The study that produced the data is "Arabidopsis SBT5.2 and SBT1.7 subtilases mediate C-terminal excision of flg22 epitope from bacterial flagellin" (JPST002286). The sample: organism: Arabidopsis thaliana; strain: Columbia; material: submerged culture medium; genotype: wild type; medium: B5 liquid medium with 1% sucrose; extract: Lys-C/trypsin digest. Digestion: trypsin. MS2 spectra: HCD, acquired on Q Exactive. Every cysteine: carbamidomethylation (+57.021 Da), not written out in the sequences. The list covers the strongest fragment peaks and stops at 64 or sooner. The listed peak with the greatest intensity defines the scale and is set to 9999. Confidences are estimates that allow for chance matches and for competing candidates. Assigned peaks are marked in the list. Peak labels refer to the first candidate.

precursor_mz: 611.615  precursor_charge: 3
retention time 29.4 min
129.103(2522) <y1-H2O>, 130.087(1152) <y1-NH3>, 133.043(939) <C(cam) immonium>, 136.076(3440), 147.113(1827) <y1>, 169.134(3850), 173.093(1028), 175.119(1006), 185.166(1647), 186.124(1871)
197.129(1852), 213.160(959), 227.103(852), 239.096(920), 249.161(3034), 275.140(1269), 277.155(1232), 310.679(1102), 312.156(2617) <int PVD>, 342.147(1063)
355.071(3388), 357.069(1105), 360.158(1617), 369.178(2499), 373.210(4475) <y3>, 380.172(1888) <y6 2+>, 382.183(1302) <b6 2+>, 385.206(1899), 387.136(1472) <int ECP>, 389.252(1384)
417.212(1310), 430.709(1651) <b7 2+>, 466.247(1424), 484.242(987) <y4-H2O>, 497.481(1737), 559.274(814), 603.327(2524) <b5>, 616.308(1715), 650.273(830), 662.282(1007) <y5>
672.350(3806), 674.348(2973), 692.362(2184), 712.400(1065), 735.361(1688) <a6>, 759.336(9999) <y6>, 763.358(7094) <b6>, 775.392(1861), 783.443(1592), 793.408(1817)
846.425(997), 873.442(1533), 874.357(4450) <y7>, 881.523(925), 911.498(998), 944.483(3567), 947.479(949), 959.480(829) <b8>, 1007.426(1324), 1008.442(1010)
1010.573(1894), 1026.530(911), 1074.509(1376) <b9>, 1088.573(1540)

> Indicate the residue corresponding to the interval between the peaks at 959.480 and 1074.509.
The distance between the peaks is 115.029, which fits the residue mass of aspartate (D), 115.027.

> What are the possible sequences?
LFRGECPVDPCEPEK
Confidence in the match: 99%

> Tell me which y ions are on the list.
y1, y3, y5, y6 and y7.

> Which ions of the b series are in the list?
b5, b6, b7, b8 and b9.

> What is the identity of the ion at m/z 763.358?
m/z 763.358 represents b6, namely the first 6 residues (LFRGEC), charge 1+.

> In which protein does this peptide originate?
Putative defensin-like protein 202 (At4g11393, Q2V3J6, Arabidopsis thaliana), residues 34 to 48.